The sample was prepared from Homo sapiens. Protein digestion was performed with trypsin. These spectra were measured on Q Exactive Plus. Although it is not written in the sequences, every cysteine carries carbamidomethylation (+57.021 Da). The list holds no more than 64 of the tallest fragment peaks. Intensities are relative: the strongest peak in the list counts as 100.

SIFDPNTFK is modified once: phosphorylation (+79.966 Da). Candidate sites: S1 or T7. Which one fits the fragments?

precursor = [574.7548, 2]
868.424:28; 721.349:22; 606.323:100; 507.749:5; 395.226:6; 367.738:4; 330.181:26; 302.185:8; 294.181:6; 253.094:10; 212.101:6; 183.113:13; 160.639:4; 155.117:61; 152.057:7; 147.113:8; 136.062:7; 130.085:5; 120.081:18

Looking at y5 at 606.323, y6 at 721.349 and y7 at 868.424, the match is with S1, not with T7. Site assignment: S1 (S[Phospho]IFDPNTFK).

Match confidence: 99%
What each peak is: y1 = 147.11 | y2 = 294.18 | y3 = 395.23 | y5 = 606.32 | y6 = 721.35 | y7 = 868.42 | y1-NH3 = 130.09 | b2-H3PO4 = 183.11 | b3-H3PO4 = 330.18 | a2 = 253.09 | internal PN = 212.10 | immonium F = 120.08